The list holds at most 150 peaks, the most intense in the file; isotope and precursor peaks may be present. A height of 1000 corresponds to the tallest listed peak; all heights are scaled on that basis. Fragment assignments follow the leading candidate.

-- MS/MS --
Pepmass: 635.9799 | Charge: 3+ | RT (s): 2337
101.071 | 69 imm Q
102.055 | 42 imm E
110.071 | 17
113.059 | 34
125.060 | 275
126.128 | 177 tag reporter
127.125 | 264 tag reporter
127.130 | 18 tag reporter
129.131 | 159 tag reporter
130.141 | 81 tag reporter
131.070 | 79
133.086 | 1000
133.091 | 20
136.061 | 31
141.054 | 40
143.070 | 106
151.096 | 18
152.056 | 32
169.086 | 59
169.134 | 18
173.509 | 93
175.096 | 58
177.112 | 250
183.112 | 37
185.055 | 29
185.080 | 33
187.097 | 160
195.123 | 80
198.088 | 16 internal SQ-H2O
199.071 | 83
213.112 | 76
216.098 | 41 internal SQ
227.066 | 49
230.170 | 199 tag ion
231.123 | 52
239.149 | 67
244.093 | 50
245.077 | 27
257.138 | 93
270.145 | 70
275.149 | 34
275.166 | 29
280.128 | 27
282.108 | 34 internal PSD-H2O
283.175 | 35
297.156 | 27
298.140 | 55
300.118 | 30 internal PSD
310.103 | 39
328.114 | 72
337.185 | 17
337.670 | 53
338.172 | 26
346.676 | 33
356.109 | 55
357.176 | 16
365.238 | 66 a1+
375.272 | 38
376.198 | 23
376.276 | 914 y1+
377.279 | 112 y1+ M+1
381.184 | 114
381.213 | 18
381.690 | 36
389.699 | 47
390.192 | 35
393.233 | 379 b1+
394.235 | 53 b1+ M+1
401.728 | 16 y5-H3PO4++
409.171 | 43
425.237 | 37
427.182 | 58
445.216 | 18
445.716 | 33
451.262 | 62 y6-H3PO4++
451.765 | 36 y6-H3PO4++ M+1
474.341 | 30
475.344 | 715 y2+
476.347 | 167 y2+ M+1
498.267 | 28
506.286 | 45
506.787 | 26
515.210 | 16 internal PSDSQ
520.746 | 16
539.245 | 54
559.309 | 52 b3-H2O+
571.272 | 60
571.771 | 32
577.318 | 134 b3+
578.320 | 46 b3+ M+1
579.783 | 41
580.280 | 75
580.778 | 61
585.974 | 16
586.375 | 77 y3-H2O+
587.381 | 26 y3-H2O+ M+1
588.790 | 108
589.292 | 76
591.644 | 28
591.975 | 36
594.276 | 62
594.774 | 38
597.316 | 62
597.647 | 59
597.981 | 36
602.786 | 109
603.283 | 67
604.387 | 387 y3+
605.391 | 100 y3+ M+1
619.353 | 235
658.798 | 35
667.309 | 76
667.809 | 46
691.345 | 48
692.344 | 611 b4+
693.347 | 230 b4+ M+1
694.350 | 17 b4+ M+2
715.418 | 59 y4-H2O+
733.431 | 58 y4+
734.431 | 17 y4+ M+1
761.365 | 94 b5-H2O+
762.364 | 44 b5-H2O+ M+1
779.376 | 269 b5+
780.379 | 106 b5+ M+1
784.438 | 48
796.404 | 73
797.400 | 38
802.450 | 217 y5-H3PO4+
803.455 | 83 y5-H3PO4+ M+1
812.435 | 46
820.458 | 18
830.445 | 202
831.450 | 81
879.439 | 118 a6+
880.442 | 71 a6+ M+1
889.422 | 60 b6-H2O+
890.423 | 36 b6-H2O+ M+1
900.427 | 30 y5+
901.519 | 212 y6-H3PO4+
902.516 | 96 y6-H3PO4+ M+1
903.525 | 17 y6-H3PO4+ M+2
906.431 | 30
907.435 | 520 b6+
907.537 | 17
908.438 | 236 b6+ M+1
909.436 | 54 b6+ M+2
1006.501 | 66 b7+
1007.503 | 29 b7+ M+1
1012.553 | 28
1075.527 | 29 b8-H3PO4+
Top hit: (+229.16)-YPSDSQVS(+79.97)EEVK(+229.16)
How sure: 99%
Modified residues: a TMT 6/10/11-plex tag on the N-terminus, phosphorylation on S8 and a TMT 6/10/11-plex tag on K12
Elemental formula: C74[13C]8H131N16[15N]2O31P
Calculated mass: 1904.9174 Da
Protein: Secretogranin-1 (CHGB, P05060)
Taxon: Homo sapiens
Observed mass: 1904.918 Da
Peptide ends: one end was not made by the enzyme
Order taken from the database: P2-S3

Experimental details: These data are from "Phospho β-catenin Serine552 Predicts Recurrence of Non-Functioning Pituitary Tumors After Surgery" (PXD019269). Sample species: Homo sapiens. Phosphoproteomic comparison of non-functioning pituitary neuroendocrine tumours grouped as non-invasive/non-recurrent, invasive and recurrent, aiming to find phosphorylation markers of recurrence after surgery. Tumour lysates were pooled per subgroup, TMT 4-plex labelled, combined, fractionated into 12 fractions and each fraction run in duplicate. SDS lysis of frozen tumour tissue, pooling per subgroup, trypsin digestion, TMT 4-plex labelling, basic pH RP fractionation into 12 fractions, TiO2 phosphopeptide enrichment; nanoLC-MS/MS on Orbitrap Fusion/Velos, HCD, data-dependent. Conditions of this sample: material: pituitary tumour tissue; clinical group: non-functioning pituitary tumour; extract: TiO2 phosphopeptide enrichment; tmt channels: non-invasive/non-recurrent (126), invasive (127, 129), recurrent (130); fraction: bRPLC fraction 9. The peptides result from digestion with trypsin. Spectra were acquired by HCD fragmentation.